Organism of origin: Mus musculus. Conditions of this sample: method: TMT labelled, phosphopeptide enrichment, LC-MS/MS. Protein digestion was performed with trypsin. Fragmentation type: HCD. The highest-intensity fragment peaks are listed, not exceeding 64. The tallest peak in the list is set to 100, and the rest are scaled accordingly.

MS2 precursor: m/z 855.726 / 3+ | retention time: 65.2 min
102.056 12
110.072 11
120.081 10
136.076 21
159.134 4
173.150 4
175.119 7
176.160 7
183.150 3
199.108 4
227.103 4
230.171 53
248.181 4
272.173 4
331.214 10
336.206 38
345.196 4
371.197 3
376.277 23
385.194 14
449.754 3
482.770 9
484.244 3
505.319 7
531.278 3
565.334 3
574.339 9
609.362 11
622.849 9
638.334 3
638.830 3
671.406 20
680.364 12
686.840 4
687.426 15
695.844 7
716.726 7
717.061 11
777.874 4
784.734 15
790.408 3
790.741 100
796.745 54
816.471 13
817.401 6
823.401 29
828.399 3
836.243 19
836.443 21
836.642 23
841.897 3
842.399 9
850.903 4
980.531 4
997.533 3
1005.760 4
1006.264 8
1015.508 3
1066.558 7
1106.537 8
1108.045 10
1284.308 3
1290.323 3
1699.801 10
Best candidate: (tmt)-TTRT(ph)PEEGGYSYEIS(ph)EK(tmt)
How sure: 95%
Next best: nothing close
Mods: a TMT 6/10/11-plex tag on the N-terminus, phosphorylation on T4, phosphorylation on S15 and a TMT 6/10/11-plex tag on K17
Matched intensity: 33%
Precursor neutral mass: 2564.156 Da
Residues the ladder does not order: T2-T4, P5-S15
Peak assignments: 102.056: Imm-E, 136.076: Imm-Y, 230.171: tag ion, 331.214: b1, 336.206: b4-H3PO4++, 376.277: y1, 385.194: b4++, 505.319: y2, 574.339: y3-H3PO4, 671.406: b4-H3PO4, 687.426: y4-H3PO4, 695.844: b11-H3PO4++, 816.471: y5-H3PO4, 841.897: b13-H3PO4++, 1066.558: y7-H3PO4